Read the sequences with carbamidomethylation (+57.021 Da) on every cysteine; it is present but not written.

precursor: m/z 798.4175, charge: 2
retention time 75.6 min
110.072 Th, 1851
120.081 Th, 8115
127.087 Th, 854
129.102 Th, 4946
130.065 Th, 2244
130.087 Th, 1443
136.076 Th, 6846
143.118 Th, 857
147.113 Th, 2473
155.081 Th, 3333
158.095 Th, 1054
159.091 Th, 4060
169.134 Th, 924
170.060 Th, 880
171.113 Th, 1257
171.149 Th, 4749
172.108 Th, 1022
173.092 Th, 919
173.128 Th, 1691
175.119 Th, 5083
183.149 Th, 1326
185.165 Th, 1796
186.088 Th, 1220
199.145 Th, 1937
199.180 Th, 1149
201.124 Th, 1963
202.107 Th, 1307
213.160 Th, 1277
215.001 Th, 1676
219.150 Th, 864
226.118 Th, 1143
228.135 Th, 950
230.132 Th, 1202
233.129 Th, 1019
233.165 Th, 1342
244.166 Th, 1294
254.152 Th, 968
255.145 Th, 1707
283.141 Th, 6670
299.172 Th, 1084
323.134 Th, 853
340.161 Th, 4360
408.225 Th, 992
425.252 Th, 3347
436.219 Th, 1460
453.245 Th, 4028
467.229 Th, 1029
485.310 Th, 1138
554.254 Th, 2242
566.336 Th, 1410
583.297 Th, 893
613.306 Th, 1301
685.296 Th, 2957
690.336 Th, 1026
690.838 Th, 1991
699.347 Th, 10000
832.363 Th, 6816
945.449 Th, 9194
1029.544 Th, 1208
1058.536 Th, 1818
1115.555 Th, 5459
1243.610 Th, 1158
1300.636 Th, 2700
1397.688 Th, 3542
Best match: VVPGQGIIFMSYER 99%
Molecular formula: C73H114N18O20S | Error: +1.7 ppm | Share of listed intensity explained: 66% | Protein: Uncharacterized protein (Esi_0046_0111, D7G1Z4) | Organism: Ectocarpus siliculosus | Measured neutral mass: 1594.820 Da
Assigned peaks:
Imm-F: 120.081
int PG-CO: 127.087
Imm-Y: 136.076
int GI-CO: 143.118
int PG: 155.081
y1-NH3+: 158.095
int GI: 171.113
a2+: 171.149
y1+: 175.119
int GQ: 186.088
b2+: 199.145
int VPG: 254.152
int PGQ: 283.141
int QGI: 299.172
int PGQG: 340.161
int PGQGI: 453.245
y3+: 467.229
y4+: 554.254
y10-H2O++: 613.306
y5+: 685.296
y12-H2O++: 690.336
y12-NH3++: 690.838
y12++: 699.347
y6+: 832.363
y7+: 945.449
y8+: 1058.536
y9+: 1115.555
y10+: 1243.610
y11+: 1300.636
y12+: 1397.688

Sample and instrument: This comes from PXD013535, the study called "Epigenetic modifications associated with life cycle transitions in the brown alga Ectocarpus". Sample organism: Ectocarpus siliculosus. Recorded for this sample: strain: Ec32; material: histones from isolated nuclei; extract: acid-extracted histones, SDS-PAGE gel band, protease digest. The peptides come from proteins digested with trypsin. Spectra were acquired by HCD fragmentation; the instrument was Q Exactive HF-X.